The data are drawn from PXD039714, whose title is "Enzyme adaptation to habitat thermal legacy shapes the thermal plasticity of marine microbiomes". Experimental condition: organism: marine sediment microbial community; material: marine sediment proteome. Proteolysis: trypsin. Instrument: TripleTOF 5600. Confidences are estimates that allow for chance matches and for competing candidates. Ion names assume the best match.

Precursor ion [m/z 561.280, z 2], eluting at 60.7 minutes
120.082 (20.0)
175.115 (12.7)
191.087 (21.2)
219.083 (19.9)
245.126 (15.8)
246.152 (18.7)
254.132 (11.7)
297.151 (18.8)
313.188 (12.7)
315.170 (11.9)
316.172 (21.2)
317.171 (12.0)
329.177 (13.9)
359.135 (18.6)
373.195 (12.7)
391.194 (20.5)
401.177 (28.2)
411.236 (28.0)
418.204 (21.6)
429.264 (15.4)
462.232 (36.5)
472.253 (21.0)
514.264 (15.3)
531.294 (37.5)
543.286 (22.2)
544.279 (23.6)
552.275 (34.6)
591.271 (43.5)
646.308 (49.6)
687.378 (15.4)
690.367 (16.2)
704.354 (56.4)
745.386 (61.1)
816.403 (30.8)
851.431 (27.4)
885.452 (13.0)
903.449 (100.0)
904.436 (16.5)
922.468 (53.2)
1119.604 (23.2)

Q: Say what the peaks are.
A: 120.08 [immonium F] | 246.15 [y2] | 401.18 [b4-NH3] | 418.20 [b4] | 462.23 [y4] | 514.26 [b5-NH3] | 531.29 [b5] | 552.28 [precursor-H2O++] | 591.27 [y5] | 704.35 [y6] | 851.43 [y7] | 904.44 [y8-H2O] | 922.47 [y8]

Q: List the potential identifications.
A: QAAFLESEAR - 99%

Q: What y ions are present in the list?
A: y2, y4, y5, y6, y7 and y8.